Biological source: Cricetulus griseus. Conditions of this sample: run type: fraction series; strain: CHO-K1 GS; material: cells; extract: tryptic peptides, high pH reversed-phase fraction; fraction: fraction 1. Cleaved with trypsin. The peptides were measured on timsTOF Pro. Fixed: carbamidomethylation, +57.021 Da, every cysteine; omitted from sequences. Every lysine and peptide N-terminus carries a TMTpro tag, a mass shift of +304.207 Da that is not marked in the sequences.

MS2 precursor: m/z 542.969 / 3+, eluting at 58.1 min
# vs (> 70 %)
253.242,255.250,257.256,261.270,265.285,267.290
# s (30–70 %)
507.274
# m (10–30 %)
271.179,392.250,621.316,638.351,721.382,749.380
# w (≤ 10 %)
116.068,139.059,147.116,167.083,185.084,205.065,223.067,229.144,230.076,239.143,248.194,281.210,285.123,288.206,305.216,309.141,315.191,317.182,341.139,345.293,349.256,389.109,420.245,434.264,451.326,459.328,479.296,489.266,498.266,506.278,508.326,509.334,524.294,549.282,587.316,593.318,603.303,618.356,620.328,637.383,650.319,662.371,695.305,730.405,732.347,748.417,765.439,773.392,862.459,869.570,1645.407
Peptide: SDNQLQEGK
Certainty: 99%
Modifications: only the fixed ones
Intensity explained: 19%
Residues the ladder does not order: E7-G8
Peak identities: 451.33 [y1] | 637.38 [y3] | 765.44 [y4] | 392.25 [b1] | 507.27 [b2] | 621.32 [b3] | 749.38 [b4] | 862.46 [b5] | 748.42 [y4-NH3] | 489.27 [b2-H2O] | 603.30 [b3-H2O] | 732.35 [b4-NH3] | 593.32 [a3] | 721.38 [a4] | 305.22 [cleaved tag]